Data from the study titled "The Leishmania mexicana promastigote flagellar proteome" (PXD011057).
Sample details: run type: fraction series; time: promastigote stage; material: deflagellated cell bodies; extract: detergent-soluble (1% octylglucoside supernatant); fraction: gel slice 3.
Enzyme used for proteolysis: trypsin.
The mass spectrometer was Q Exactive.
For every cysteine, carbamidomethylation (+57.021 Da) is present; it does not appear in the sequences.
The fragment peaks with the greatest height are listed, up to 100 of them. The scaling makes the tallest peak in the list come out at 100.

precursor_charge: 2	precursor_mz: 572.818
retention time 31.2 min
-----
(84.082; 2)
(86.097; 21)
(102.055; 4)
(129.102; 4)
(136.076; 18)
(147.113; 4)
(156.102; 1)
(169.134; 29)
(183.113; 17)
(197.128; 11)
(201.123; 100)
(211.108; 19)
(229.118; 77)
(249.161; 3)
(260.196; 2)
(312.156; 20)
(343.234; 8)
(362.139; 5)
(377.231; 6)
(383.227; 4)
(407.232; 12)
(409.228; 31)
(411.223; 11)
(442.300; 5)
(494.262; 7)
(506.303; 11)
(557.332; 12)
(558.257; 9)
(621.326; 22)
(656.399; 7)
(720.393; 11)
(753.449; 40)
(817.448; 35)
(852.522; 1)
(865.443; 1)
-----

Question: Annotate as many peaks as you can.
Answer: 147.113: y1, 260.196: y2, 407.232: y3, 506.303: y4, 621.326: y5, 720.393: y6, 817.448: y7, 409.228: y7++, 229.118: b2, 129.102: y1-H2O, 343.234: y3-CH4SO, 442.300: y4-CH4SO, 557.332: y5-CH4SO, 656.399: y6-CH4SO, 753.449: y7-CH4SO, 377.231: y7-CH4SO++, 852.522: y8-CH4SO, 211.108: b2-H2O, 102.055: a1, 201.123: a2, 169.134: internal-VP-CO, 197.128: internal-VP, 312.156: internal-PVD, 362.139: internal-DVM[Oxidation], 411.223: internal-VPVD, 558.257: internal-PVDVM[Oxidation], 84.082: imm(K-NH3), 86.097: imm(L/I)

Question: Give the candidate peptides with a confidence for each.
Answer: EVVPVDVM[Oxidation]LK
How sure: near certain

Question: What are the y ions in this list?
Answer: y1, y2, y3, y4, y5, y6 and y7.